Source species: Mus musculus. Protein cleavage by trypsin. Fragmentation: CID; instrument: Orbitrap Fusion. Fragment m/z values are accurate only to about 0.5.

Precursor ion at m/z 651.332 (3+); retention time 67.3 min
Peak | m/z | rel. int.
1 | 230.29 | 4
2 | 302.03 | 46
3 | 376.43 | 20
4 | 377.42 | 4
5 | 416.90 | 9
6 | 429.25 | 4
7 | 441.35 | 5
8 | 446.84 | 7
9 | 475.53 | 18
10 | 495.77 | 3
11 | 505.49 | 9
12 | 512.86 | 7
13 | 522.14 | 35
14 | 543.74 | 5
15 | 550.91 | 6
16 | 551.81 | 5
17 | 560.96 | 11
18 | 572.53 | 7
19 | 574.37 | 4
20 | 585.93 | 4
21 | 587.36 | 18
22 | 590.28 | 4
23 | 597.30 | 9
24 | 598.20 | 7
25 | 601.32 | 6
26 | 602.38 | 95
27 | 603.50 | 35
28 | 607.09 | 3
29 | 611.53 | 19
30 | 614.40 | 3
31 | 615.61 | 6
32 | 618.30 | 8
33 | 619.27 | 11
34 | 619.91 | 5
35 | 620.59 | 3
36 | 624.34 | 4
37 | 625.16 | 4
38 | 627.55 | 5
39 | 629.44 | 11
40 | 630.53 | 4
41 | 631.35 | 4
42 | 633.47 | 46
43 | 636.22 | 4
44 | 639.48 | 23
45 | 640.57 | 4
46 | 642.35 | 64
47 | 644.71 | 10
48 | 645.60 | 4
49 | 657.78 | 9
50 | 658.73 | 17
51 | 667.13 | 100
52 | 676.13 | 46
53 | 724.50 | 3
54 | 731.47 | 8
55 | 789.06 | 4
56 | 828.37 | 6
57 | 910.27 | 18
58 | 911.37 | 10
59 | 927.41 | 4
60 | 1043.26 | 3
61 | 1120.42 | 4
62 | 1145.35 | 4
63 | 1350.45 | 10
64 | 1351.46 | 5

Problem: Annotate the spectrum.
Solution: 302.03 = y_3++; 376.43 = y_1+; 377.42 = y_1+ M+1; 416.90 = y_5++; 505.49 = y_2+; 522.14 = y_7++; 560.96 = b_10++; 572.53 = y_8++; 602.38 = y_3+; 603.50 = y_3+ M+1; 611.53 = b_11++; 667.13 = b_12-H2O++; 676.13 = b_12++; 724.50 = b_13++; 731.47 = y_4+; 789.06 = b_14++; 910.27 = b_8+; 911.37 = b_8+ M+1; 1120.42 = b_10+; 1350.45 = b_12+; 1351.46 = b_12+ M+1

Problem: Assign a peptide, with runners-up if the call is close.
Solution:
1) HTEPNETTPLTEPEK[TMT6plex], probability 99%

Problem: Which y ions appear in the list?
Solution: y1, y2, y3, y4, y5, y7 and y8.

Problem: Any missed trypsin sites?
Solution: Zero.